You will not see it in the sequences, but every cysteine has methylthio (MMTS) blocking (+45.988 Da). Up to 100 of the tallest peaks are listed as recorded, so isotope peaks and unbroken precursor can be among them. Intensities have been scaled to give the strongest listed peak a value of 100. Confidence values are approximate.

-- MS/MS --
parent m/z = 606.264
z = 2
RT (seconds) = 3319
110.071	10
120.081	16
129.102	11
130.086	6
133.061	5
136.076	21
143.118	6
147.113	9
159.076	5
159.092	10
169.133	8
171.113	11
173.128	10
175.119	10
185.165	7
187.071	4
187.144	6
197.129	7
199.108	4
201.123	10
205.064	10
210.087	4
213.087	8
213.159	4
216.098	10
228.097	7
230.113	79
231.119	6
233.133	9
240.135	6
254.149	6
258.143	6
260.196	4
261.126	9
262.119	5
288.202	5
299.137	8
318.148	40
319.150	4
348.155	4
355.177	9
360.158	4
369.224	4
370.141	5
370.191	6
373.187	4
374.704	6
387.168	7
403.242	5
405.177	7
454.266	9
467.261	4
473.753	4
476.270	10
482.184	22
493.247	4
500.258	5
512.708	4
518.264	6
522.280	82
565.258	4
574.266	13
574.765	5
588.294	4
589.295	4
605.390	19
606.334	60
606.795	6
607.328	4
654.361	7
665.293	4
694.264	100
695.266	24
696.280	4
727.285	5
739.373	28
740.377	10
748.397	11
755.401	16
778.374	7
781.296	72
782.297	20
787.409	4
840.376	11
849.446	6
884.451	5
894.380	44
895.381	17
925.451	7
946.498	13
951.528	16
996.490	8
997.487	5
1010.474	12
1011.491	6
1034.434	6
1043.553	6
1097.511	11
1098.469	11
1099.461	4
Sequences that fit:
1. LGM[+15.9949]LSPDGTCR	confident
Mods: oxidation on M3
Chemical formula: C47H82N14O17S3
Theoretical neutral mass: 1210.5145 Da
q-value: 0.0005
Neutral mass: 1210.513 Da
Explained peaks: a2 (143.118), b2 (171.113), y1 (175.119), b3-CH4SO (254.149), b3 (318.148), b3 13C (319.150), int(GM[+15.9949]LS) (405.177), b5-CH4SO (454.266), y4 (482.184), b5-H2O (500.258), b5 (518.264), prec-CH4SO(2+) (574.266), prec-CH4SO(2+) 13C (574.765), y6 (694.264), y6 13C (695.266), y7 (781.296), y7 13C (782.297), y8 (894.380), y8 13C (895.381), y10-CH4SO (1034.434)

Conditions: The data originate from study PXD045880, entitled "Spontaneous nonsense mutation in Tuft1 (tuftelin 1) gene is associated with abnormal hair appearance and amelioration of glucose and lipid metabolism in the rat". The analysed material came from Rattus norvegicus. Sample conditions: strain: BXH6 recombinant inbred; material: liver; genotype: Tuft1 nonsense mutant. The enzyme used for digestion was trypsin. Spectra were acquired by HCD fragmentation; the instrument was Orbitrap Exploris 480.